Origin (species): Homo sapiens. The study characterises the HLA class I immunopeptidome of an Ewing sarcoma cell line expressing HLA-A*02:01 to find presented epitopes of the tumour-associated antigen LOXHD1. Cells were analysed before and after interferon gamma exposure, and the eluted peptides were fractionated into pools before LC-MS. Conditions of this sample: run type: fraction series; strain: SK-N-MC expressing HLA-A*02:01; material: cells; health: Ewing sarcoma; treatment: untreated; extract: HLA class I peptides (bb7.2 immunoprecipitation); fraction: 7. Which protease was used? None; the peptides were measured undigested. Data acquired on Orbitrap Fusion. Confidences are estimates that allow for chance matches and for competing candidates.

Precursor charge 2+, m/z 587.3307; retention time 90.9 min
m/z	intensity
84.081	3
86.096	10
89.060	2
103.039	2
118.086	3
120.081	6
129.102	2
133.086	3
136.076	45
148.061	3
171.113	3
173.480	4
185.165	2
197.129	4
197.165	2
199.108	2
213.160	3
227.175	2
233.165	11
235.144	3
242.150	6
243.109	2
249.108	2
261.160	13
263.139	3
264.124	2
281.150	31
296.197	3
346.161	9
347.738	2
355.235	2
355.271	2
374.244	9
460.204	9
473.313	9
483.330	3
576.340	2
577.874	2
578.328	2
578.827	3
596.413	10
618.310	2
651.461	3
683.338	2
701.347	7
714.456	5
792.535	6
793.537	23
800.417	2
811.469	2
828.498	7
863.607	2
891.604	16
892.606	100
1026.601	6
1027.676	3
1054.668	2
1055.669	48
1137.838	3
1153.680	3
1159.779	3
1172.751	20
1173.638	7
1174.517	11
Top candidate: FLIVIQNPTE (confidence 99%)
PTMs: none; Chemical formula: C55H88N12O16; Precursor error: +2.3 ppm; Bond coverage: 7 of 9; Protein: Dynein light chain roadblock-type 1 (DYNLRB1, Q9NP97); Protein positions: 87-96; Organism: Homo sapiens; Stretches of unproven order: F1-L2, I5-Q6
Matched peaks:
- b2+, 261.160
- a2+, 233.165
- imm(L/I), 86.096
- y3+, 346.161
- y4+, 460.204
- b4+, 473.313
- b3+, 374.244
- b7+, 828.498
- y6+, 701.347
- imm(F), 120.081
- b9+, 1026.601
- b6+, 714.456
- y1+, 148.061
- y7+, 800.417
- y2+, 249.108
- y6-H2O+, 683.338
- b7-NH3+, 811.469
- precursor-H2O++, 578.328
Likely also present: KLIQLPVVYV, 2+, precursor 586.38. Ions: y1+ 118.086, y2+ 281.150, b3+ 355.271, b4+ 483.330, y5+ 576.340, b5+ 596.413, b7+ 792.535, b8+ 891.604, b9+ 1054.668